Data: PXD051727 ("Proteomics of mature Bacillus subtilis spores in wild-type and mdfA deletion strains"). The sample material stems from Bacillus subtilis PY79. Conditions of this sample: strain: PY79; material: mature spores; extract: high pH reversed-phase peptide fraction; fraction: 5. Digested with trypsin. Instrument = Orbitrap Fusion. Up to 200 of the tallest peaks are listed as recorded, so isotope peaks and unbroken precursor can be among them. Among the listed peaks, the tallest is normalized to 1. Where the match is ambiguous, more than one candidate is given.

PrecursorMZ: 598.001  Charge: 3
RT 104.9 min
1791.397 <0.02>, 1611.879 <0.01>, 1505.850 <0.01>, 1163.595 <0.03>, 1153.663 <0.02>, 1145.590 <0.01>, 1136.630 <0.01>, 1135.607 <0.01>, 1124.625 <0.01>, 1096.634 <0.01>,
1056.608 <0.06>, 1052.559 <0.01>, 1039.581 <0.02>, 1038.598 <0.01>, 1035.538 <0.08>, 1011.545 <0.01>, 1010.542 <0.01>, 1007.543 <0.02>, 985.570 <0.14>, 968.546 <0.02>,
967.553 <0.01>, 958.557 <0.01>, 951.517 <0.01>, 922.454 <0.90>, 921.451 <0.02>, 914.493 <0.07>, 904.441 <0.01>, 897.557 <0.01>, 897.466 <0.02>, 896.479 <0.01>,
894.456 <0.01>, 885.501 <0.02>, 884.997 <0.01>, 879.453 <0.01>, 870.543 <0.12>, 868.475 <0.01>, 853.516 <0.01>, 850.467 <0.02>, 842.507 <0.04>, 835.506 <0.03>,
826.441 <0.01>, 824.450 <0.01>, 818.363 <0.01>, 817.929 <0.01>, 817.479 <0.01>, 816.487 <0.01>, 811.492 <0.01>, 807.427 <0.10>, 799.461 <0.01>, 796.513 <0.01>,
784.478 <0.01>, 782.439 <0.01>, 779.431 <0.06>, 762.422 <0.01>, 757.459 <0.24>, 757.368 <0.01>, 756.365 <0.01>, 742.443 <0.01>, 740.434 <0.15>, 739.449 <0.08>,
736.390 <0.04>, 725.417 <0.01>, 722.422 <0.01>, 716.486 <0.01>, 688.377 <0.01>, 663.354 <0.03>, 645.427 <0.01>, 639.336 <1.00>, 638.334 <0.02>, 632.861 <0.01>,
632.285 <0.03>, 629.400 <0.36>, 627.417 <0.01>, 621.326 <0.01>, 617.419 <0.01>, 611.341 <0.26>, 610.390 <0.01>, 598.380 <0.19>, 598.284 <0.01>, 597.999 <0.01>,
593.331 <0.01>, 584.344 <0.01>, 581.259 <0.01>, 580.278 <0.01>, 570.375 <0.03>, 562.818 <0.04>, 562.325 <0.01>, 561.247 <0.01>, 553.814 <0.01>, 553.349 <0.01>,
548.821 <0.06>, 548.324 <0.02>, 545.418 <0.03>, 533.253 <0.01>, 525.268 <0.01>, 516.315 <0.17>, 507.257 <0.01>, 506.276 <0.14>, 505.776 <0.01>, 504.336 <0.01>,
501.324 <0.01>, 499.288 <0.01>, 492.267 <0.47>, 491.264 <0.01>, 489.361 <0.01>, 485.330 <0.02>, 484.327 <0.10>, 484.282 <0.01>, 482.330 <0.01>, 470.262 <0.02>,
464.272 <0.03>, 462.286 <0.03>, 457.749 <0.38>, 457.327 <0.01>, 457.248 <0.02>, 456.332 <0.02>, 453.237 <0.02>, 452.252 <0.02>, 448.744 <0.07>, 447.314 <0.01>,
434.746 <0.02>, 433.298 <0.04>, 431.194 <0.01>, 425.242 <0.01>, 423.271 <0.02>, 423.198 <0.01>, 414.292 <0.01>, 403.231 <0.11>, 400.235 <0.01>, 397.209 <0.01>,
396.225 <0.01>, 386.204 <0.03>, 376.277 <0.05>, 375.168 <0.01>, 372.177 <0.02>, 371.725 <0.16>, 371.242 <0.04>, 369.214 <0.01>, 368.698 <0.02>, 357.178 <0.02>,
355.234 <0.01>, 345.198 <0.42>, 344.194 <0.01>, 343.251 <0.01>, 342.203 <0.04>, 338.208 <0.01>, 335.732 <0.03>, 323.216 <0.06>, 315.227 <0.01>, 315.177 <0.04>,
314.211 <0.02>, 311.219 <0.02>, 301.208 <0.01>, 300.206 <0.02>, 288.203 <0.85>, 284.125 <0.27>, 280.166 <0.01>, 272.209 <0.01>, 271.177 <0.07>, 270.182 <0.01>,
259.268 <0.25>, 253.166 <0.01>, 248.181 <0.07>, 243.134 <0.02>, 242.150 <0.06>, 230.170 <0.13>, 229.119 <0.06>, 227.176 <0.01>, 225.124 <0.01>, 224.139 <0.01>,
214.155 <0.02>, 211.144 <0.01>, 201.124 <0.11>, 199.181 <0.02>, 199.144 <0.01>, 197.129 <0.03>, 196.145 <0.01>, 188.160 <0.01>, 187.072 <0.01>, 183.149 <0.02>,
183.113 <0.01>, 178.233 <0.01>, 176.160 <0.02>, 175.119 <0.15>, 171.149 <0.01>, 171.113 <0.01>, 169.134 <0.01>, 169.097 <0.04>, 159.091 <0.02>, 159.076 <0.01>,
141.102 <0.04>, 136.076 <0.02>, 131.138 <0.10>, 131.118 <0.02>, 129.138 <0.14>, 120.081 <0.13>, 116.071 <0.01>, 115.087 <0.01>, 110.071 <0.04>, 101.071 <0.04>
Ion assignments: 175.119 y1+ +R | 288.203 y2+ +L | 403.231 y3+ +D | 516.315 y4+ +I | 629.400 y5+ +L | 757.459 y6+ +Q | 870.543 y7+ +L | 985.570 y8+ +D | 1056.608 y9+ +A | 1153.663 y10+ +P | 345.198 b1+ +(tmt)-N(deam) | 492.267 b2+ +F | 639.336 b3+ +F | 736.390 b4+ +P | 807.427 b5+ +A | 922.454 b6+ +D | 1035.538 b7+ +L | 1163.595 b8+ +Q | 271.177 y2-NH3+ | 386.204 y3-NH3+ | 499.288 y4-NH3+ | 739.449 y6-H2O+ | 740.434 y6-NH3+ | 853.516 y7-NH3+ | 967.553 y8-H2O+ | 968.546 y8-NH3+ | 484.282 y8-H2O++ | 1038.598 y9-H2O+ | 1039.581 y9-NH3+ | 1136.630 y10-NH3+ | 621.326 b3-H2O+ | 904.441 b6-H2O+ | 1145.590 b8-H2O+ | 464.272 a2+ | 611.341 a3+ | 779.431 a5+ | 894.456 a6+ | 1007.543 a7+ | 1135.607 a8+ | 597.999 prec+++ | 141.102 int. PA-CO | 159.076 int. AD-CO | 169.097 int. PA | 187.072 int. AD | 199.181 int. LI-CO | 201.124 int. DL-CO | 214.155 int. LQ-CO | 227.176 int. LI | 229.119 int. DL | 242.150 int. LQ | 284.125 int. PAD | 342.203 int. LID | 355.234 int. LQL | 357.178 int. DLQ | 397.209 int. PADL | 431.194 int. FPAD | 470.262 int. DLQL | 525.268 int. PADLQ | 101.071 immonium Q | 120.081 immonium F | 230.170 whole tag | 129.138 reporter | 131.138 reporter
Peptide: (tmt)-N(deam)FFPADLQLIDLR (99%)
PTMs: a TMT 6/10/11-plex tag on the N-terminus and deamidation on N1
Elemental formula: C81[13C]4H131N18[15N]O23
Theoretical neutral mass: 1790.9770 Da
Share of listed intensity explained: 69%
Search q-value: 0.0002
From protein: Putative sporulation hydrolase CotR (cotR, O06996)
Location: 99-111